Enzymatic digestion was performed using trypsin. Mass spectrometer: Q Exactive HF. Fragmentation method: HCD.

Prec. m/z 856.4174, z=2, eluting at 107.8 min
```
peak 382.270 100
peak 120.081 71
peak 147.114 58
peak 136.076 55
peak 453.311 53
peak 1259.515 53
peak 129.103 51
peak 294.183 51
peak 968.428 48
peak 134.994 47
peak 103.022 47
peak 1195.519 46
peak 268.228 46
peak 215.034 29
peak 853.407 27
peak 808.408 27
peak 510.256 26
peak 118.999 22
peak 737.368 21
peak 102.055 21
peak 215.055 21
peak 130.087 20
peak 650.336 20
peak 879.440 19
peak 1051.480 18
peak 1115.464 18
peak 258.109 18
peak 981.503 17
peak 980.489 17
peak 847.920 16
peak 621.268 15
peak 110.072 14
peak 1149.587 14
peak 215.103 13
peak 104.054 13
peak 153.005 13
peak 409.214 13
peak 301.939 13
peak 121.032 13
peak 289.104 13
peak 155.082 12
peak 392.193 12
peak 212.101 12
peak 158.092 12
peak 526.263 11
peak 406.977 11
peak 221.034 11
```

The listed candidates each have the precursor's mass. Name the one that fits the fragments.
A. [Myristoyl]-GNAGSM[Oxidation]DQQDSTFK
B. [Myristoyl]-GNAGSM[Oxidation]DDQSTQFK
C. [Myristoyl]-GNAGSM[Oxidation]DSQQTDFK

Option C.

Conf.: 90%
Fragment annotation: 147.11 is y1, 294.18 is y2, 409.21 is y3, 510.26 is y4, 853.41 is y7, 968.43 is y8, 1115.46 is y9, 1259.52 is y11, 268.23 is b1, 382.27 is b2, 453.31 is b3, 129.10 is y1-H2O, 130.09 is y1-NH3, 1195.52 is y11-CH4SO, 621.27 is y11-H2O++, 104.05 is imm. M, 120.08 is imm. F